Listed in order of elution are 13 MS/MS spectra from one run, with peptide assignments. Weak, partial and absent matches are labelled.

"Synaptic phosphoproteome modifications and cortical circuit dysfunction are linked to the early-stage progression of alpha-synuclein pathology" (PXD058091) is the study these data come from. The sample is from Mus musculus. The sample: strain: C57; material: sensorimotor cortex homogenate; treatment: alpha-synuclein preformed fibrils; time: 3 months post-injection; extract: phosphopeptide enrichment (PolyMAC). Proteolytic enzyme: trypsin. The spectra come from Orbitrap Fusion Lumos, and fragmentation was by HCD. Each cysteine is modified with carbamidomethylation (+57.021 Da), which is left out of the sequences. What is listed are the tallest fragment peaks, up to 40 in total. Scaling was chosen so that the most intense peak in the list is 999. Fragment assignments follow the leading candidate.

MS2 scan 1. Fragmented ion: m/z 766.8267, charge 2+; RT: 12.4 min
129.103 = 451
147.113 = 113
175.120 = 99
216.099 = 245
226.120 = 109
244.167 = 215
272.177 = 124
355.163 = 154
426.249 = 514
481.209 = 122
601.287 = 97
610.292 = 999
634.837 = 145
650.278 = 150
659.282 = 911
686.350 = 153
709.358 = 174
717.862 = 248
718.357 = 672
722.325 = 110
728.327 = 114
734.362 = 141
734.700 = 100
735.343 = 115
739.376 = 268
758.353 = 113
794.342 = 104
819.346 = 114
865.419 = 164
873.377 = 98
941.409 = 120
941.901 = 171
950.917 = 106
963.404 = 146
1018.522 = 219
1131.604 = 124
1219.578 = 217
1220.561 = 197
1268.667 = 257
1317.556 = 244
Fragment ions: 610.292 -> y_13-H3PO4²⁺ | 659.282 -> y_13²⁺ | 426.249 -> y_4 | 739.376 -> y_7 | 216.099 -> b_2 | 1317.556 -> y_13 | 1219.578 -> y_13-H3PO4 | 865.419 -> y_9-H3PO4 | 355.163 -> internal PGAE | 650.278 -> y_13-H2O²⁺ | 963.404 -> y_9 | 226.120 -> internal QP | 175.120 -> y_1
Peptide call: SQPGAEGS[+79.9663]PESPPGR
Est. probability: 0.70
Next best: SQPGAEGSPES[+79.9663]PPGR (0.20)
Too few site-determining ions to place the modification firmly.

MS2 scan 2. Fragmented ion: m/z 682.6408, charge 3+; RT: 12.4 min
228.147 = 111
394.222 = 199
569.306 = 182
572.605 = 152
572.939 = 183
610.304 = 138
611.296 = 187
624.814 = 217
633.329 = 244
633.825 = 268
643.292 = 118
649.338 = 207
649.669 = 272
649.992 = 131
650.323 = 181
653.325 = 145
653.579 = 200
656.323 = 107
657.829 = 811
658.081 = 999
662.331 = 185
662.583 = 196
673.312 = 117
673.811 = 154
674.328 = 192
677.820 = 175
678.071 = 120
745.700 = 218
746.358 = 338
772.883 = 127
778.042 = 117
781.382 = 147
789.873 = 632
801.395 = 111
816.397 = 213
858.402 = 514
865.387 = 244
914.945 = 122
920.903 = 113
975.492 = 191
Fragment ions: 865.387 -> y_16²⁺ | 816.397 -> y_16-H3PO4²⁺ | 975.492 -> y_9 | 569.306 -> y_5 | 781.382 -> y_7 | 772.883 -> y_15-H3PO4²⁺ | 920.903 -> y_17-NH3²⁺
Peptide call: STQSGSERAS[+79.9663]PPPDAPEPR
Est. probability: 0.80
Next best: STQSGS[+79.9663]ERASPPPDAPEPR (0.05)
Too few site-determining ions to place the modification firmly.

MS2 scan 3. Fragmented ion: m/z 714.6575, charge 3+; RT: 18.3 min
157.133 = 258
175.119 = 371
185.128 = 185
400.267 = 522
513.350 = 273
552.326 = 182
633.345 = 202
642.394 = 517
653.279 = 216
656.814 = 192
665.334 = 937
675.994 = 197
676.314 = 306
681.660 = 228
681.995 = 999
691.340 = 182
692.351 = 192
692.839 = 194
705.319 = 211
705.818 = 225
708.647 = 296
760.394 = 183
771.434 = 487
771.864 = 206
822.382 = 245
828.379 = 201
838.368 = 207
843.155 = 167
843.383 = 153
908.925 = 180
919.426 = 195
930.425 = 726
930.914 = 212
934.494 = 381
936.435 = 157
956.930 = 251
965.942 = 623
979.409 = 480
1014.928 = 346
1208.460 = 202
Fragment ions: 681.995 -> p-H3PO4³⁺ | 930.425 -> y_16-H3PO4²⁺ | 965.942 -> y_17-H3PO4²⁺ | 400.267 -> y_3 | 642.394 -> y_5 | 771.434 -> y_6 | 979.409 -> y_16²⁺ | 934.494 -> y_7 | 175.119 -> y_1 | 1014.928 -> y_17²⁺ | 708.647 -> p-H2O³⁺ | 513.350 -> y_4 | 157.133 -> a_2 | 822.382 -> y_14-H3PO4²⁺ | 653.279 -> y_16³⁺ | 771.864 -> y_13-H3PO4²⁺ | 185.128 -> b_2
Peptide call: IASETHS[+79.9663]EGSEYEELPKR
Est. probability: 0.60
Next best: IASETHSEGS[+79.9663]EYEELPKR (0.35)
Too few site-determining ions to place the modification firmly.

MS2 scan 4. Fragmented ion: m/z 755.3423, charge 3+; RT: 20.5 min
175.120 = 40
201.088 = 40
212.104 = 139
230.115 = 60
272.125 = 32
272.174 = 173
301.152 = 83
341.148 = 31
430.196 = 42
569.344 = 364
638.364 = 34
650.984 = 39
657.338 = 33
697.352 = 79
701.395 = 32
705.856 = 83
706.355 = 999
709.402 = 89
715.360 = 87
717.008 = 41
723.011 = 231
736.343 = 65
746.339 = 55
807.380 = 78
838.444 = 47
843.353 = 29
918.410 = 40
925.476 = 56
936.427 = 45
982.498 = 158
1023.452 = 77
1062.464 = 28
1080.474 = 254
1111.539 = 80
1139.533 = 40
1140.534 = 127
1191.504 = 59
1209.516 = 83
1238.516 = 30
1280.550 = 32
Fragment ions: 272.174 -> y_2 | 838.444 -> y_7 | 175.120 -> y_1 | 701.395 -> y_6
Peptide call: TNSSDSERS[+79.9663]PDLGHSTQIPR
Est. probability: 0.20
Next best: T[+79.9663]NSSDSERSPDLGHSTQIPR (0.10); TNSS[+79.9663]DSERSPDLGHSTQIPR (0.10); TNS[+79.9663]SDSERSPDLGHSTQIPR (0.10)
Too few site-determining ions to place the modification firmly.

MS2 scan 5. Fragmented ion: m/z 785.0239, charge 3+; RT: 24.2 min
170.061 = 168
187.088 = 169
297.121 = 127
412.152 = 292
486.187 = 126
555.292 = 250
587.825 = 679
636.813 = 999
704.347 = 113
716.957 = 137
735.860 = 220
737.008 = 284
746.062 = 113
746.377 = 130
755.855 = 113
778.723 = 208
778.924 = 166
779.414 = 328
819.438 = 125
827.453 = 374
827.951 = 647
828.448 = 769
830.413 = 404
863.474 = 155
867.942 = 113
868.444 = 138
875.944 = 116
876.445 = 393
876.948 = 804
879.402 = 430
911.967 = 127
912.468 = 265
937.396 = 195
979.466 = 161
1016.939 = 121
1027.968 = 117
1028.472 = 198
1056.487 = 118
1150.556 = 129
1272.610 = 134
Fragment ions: 636.813 -> y_11²⁺ | 587.825 -> y_11-H3PO4²⁺ | 879.402 -> y_16²⁺ | 830.413 -> y_16-H3PO4²⁺ | 737.008 -> y_21³⁺ | 555.292 -> y_5 | 1028.472 -> y_19²⁺ iso1 | 1272.610 -> y_11 | 486.187 -> internal PGSED | 1016.939 -> b_21-NH3²⁺ | 1056.487 -> y_20²⁺ | 1027.968 -> y_19²⁺
Peptide call: SGPGPAEPGSEDPPLSRS[+79.9663]PGPER
Est. probability: 0.45
Next best: SGPGPAEPGSEDPPLS[+79.9663]RSPGPER (0.10)
Too few site-determining ions to place the modification firmly.

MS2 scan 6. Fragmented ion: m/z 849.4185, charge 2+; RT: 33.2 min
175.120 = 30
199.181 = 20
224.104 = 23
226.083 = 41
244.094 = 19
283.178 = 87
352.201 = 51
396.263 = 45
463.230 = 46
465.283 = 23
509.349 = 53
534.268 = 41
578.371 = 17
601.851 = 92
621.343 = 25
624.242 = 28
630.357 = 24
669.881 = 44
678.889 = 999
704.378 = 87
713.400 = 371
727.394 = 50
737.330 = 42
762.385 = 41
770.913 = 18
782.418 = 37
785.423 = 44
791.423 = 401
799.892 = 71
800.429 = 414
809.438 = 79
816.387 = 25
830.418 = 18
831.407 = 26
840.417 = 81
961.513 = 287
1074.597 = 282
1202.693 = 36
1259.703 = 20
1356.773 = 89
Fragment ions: 678.889 -> y_15²⁺ | 800.429 -> p-H3PO4²⁺ | 713.400 -> y_16-H3PO4²⁺ | 961.513 -> y_11 | 1074.597 -> y_12 | 601.851 -> y_13²⁺ | 1356.773 -> y_15 | 283.178 -> internal PGK | 704.378 -> y_8 | 840.417 -> p-H2O²⁺ | 509.349 -> internal PGKLL | 463.230 -> y_5 | 396.263 -> internal PGKL | 669.881 -> y_15-H2O²⁺ | 737.330 -> b_7 | 762.385 -> y_16²⁺ | 534.268 -> y_6 | 1202.693 -> y_13 | 175.120 -> y_1 | 624.242 -> b_6 | 831.407 -> y_10-NH3 | 630.357 -> y_14²⁺ | 1259.703 -> y_14 | 244.094 -> b_3-H3PO4 | 830.418 -> y_10-H2O
Peptide call: SSS[+79.9663]PGKLLGSGLAGGSSR
Est. probability: 0.98
PTMs: phosphorylation on S3
Formula: C66H117N22O28P
Mass error: +4.7 ppm

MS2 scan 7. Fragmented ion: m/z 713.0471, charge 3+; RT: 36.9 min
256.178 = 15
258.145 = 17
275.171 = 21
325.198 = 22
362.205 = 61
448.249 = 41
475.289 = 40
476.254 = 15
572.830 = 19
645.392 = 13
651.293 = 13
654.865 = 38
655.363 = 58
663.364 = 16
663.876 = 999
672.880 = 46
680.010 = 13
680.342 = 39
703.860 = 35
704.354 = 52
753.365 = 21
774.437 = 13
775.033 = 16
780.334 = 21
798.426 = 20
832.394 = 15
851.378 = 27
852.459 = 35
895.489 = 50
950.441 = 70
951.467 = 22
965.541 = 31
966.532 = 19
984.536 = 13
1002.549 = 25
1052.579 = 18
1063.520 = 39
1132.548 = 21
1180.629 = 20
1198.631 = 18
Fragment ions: 895.489 -> y_9 | 672.880 -> y_14-H3PO4²⁺ | 448.249 -> y_9²⁺ | 852.459 -> b_16²⁺ | 798.426 -> y_8 | 966.532 -> y_10 | 572.830 -> b_11-H3PO4²⁺ | 774.437 -> b_7-H2O
Peptide call: KRPESPPS[+79.9663]VLAPPAVPTADK
Est. probability: 0.60
Next best: KRPES[+79.9663]PPSVLAPPAVPTADK (0.30)
Too few site-determining ions to place the modification firmly.

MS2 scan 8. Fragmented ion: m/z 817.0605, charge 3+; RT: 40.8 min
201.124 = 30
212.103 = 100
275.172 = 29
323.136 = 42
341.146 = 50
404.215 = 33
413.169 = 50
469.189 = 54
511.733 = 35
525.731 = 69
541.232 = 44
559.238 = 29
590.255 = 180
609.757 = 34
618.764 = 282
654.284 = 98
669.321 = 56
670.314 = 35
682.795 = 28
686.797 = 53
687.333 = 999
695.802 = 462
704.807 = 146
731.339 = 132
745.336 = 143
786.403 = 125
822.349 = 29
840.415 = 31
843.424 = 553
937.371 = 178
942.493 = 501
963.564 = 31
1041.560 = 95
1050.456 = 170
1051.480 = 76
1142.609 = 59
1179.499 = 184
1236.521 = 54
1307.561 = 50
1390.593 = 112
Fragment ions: 687.333 -> y_6 | 843.424 -> y_8 | 942.493 -> y_9 | 695.802 -> b_13-H2O²⁺ | 618.764 -> b_11²⁺ | 1179.499 -> b_10 | 590.255 -> b_10²⁺ | 937.371 -> b_8 | 1050.456 -> b_9 | 704.807 -> b_13²⁺ | 745.336 -> b_14-H2O²⁺ | 786.403 -> y_7 | 1390.593 -> b_13-H2O | 654.284 -> b_12²⁺ | 1041.560 -> y_10 | 525.731 -> b_9²⁺ | 1142.609 -> y_11 | 669.321 -> y_6-H2O | 469.189 -> b_8²⁺ | 1236.521 -> b_11 | 413.169 -> internal PGEE | 1307.561 -> b_12 | 541.232 -> internal PGEEQ | 670.314 -> y_6-NH3 | 609.757 -> b_11-H2O²⁺ | 404.215 -> y_3 | 201.124 -> internal TV | 822.349 -> b_7 | 275.172 -> y_2
Peptide call: AST[+79.9663]PKEQDLEGATVVGVPGEEQK
Est. probability: 0.65
Next best: AS[+79.9663]TPKEQDLEGATVVGVPGEEQK (0.35)
Too few site-determining ions to place the modification firmly.

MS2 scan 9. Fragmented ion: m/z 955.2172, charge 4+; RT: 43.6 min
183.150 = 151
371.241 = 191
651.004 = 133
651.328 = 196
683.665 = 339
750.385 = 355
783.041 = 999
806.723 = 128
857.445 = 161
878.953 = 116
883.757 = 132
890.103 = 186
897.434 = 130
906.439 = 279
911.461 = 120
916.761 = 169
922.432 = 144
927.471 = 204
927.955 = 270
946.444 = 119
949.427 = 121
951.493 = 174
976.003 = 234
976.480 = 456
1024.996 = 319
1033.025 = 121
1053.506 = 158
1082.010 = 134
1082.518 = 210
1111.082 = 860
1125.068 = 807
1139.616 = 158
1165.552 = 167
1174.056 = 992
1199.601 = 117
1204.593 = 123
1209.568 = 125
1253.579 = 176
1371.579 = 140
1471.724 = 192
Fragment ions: 783.041 -> y_23³⁺ | 1174.056 -> y_23²⁺ | 1125.068 -> y_23-H3PO4²⁺ | 976.480 -> y_18²⁺ | 683.665 -> y_19³⁺ | 1024.996 -> y_19²⁺ | 976.003 -> y_19-H3PO4²⁺ | 1082.518 -> b_10-NH3 | 927.471 -> y_18-H3PO4²⁺ | 1471.724 -> b_14 | 371.241 -> y_3 | 1165.552 -> y_23-NH3²⁺ | 1053.506 -> y_20²⁺ | 183.150 -> a_2 | 1082.010 -> y_21²⁺ | 897.434 -> b_8-H2O | 806.723 -> y_24³⁺ | 1209.568 -> y_24²⁺ | 1033.025 -> y_21-H3PO4²⁺ | 878.953 -> y_17-H3PO4²⁺
Peptide call: LPPSS[+79.9663]PQKLADVSAPSGGPPPPHSPYSGPPSRGS[+79.9663]PVR
Est. probability: 0.20
Next best: LPPSS[+79.9663]PQKLADVSAPSGGPPPPHS[+79.9663]PYSGPPSRGSPVR (0.15); LPPS[+79.9663]SPQKLADVSAPSGGPPPPHSPYSGPPSRGS[+79.9663]PVR (0.05)
Too few site-determining ions to place the modification firmly.

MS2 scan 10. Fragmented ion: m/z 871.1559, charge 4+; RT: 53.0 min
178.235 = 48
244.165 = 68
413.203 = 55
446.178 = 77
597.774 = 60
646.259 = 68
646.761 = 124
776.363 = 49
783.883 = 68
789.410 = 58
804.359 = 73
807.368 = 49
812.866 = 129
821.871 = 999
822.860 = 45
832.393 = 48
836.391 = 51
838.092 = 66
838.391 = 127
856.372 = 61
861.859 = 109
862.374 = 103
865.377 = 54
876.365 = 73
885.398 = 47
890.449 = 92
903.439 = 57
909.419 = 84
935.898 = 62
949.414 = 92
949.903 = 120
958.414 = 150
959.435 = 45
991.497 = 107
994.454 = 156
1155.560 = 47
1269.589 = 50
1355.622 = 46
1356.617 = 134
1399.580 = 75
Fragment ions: 958.414 -> b_18²⁺ | 1356.617 -> y_12 | 812.866 -> b_15²⁺ | 949.903 -> b_18-NH3²⁺ | 991.497 -> y_9 | 949.414 -> b_18-H2O²⁺ | 890.449 -> y_8 | 909.419 -> b_18-H3PO4²⁺ | 876.365 -> b_17-NH3²⁺ | 783.883 -> y_14²⁺ | 856.372 -> b_16²⁺ | 789.410 -> y_7 | 413.203 -> internal PISD | 1269.589 -> y_11 | 807.368 -> b_16-H3PO4²⁺ | 1355.622 -> y_25-NH3²⁺
Peptide call: QHAGS[+79.9663]PPTDMRPAPTSGFPISDYTTTNAVEQK
Est. probability: 0.50
Next best: QHAGSPPTDMRPAPTS[+79.9663]GFPISDYTTTNAVEQK (0.25); QHAGSPPTDMRPAPT[+79.9663]SGFPISDYTTTNAVEQK (0.10)
Too few site-determining ions to place the modification firmly.

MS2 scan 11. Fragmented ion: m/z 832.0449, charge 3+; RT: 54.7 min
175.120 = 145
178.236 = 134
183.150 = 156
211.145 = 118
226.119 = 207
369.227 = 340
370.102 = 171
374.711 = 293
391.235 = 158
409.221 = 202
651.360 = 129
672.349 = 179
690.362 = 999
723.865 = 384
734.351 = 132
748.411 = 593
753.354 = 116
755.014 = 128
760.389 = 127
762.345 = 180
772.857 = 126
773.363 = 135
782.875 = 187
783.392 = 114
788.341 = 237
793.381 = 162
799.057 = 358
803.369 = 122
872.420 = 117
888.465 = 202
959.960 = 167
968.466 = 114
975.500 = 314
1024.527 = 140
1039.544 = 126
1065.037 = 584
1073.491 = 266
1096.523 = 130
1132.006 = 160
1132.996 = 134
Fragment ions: 748.411 -> y_7 | 723.865 -> y_14-H3PO4²⁺ | 369.227 -> y_3 | 975.500 -> y_10-H3PO4 | 374.711 -> y_7²⁺ | 1073.491 -> y_10 | 409.221 -> y_8-H3PO4²⁺ | 888.465 -> y_9-H3PO4 | 175.120 -> y_1 | 773.363 -> y_14²⁺ iso1 | 651.360 -> y_6 | 772.857 -> y_14²⁺ | 803.369 -> b_8-H2O
Peptide call: TSPDTTFAEPTCLSAS[+79.9663]PPNAPPR
Est. probability: 0.90
PTMs: phosphorylation on S16
Formula: C103H161N28O40PS
Mass error: +9.8 ppm

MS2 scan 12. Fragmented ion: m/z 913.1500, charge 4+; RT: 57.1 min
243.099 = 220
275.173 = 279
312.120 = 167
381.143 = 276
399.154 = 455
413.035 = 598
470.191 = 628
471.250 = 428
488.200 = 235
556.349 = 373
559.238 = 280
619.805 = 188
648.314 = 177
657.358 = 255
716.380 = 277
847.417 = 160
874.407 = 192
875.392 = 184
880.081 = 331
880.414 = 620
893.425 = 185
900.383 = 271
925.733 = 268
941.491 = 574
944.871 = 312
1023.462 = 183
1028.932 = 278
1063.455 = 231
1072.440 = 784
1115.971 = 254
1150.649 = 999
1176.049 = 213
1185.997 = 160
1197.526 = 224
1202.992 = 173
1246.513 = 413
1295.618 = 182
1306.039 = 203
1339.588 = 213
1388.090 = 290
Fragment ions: 941.491 -> y_10 | 471.250 -> y_10²⁺ | 556.349 -> y_6 | 275.173 -> y_3 | 716.380 -> y_7 | 619.805 -> y_15-H3PO4²⁺ | 1295.618 -> y_16-H3PO4 | 648.314 -> y_16-H3PO4²⁺
Peptide call: AESSAATQS[+79.9663]PSVSSSSSGAEPSALGGGGGS[+79.9663]PGACPALGAK
Est. probability: 0.35
Next best: AESS[+79.9663]AATQSPSVSSSSSGAEPSALGGGGGS[+79.9663]PGACPALGAK (0.05)
Too few site-determining ions to place the modification firmly.

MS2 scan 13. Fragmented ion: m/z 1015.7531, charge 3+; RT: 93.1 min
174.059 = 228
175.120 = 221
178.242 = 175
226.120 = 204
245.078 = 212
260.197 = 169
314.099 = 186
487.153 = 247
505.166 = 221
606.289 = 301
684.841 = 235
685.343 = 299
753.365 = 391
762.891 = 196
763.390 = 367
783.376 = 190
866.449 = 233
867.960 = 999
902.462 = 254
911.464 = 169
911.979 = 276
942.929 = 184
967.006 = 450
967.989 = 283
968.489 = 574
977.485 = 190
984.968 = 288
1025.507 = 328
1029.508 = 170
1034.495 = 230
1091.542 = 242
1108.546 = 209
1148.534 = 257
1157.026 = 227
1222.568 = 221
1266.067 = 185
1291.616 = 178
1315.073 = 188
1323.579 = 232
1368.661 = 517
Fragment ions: 867.960 -> y_14²⁺ | 1368.661 -> y_11 | 753.365 -> y_6 | 606.289 -> y_5 | 685.343 -> y_11²⁺ iso1 | 902.462 -> y_15-H3PO4²⁺ | 487.153 -> b_4-H2O | 684.841 -> y_11²⁺ | 866.449 -> y_7 | 174.059 -> b_1 | 505.166 -> b_4 | 762.891 -> y_12²⁺ | 942.929 -> y_15-NH3²⁺ | 1029.508 -> y_8 | 260.197 -> y_2
Peptide call: [+42.0106]-MEDSMDMDM[+15.9949]S[+79.9663]PLRPQNYLFGCELK
Est. probability: 0.30
Next best: [+42.0106]-MEDS[+79.9663]MDM[+15.9949]DMSPLRPQNYLFGCELK (0.30); [+42.0106]-MEDS[+79.9663]M[+15.9949]DMDMSPLRPQNYLFGCELK (0.20); [+42.0106]-MEDS[+79.9663]MDMDM[+15.9949]SPLRPQNYLFGCELK (0.05)
Too few site-determining ions to place the modification firmly.